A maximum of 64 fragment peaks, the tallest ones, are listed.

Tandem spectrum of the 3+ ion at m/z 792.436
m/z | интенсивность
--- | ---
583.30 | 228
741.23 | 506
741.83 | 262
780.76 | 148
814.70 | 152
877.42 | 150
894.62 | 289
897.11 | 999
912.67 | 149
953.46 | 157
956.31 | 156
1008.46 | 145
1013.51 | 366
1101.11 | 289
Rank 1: LQDLLPTIINQLGPDNLDNLR [fairly confident]
Mods: none
Chemical formula: C104H175N29O34
Intensity explained: 79%
Cleavages seen: 6 of 20
Precursor neutral mass: 2374.286 Da
Order not shown by the fragments: L1-L4, P6-I8, I9-L12, P14-L20
Ions assigned: b5 (583.30), y13++ (741.23), b8-NH3 (877.42), b8 (894.62), y16++ (897.11), y17++ (953.46), y8 (956.31), y9 (1013.51), b20++ (1101.11)

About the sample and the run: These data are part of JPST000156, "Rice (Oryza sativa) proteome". Sample from Oryza sativa. Recorded for this sample: material: undifferentiated cultured cells; extract: tryptic digest. Cleaved with trypsin. Measured on LTQ Orbitrap. Fragment m/z values are accurate only to about 0.5.